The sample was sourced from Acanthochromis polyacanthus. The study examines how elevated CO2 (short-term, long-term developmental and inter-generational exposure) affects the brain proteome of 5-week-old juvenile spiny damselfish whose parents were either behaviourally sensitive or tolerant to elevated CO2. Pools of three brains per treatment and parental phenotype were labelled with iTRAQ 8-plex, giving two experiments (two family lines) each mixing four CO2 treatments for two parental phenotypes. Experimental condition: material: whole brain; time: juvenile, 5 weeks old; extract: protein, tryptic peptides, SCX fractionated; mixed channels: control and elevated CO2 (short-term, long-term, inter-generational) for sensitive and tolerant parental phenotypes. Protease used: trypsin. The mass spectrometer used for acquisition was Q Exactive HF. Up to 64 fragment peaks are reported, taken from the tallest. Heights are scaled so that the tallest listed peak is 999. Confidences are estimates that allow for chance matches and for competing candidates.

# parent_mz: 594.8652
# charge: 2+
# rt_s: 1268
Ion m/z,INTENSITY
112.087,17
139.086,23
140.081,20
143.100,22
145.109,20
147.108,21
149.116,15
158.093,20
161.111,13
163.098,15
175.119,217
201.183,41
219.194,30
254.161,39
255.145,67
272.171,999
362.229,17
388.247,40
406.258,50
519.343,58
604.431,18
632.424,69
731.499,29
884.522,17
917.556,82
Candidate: (itraq8)-TLLVADPR
Est. probability: 99%
Alternative assignments: nothing close
Mods: an iTRAQ 8-plex tag on the N-terminus
Elemental formula: C46[13C]7H93N14[15N]O15
Precursor mass error: -1.9 ppm
Share of listed intensity explained: 85%
Cleavages seen: 6 of 7
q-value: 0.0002
Measured neutral mass: 1187.716 Da
Fragment matches:
* 112.09 = R-NH3 immonium
* 158.09 = y1-NH3
* 175.12 = y1
* 254.16 = y2-H2O
* 255.15 = y2-NH3
* 272.17 = y2
* 406.26 = b1
* 519.34 = b2
* 604.43 = a3
* 632.42 = b3
* 731.50 = b4
* 917.56 = b6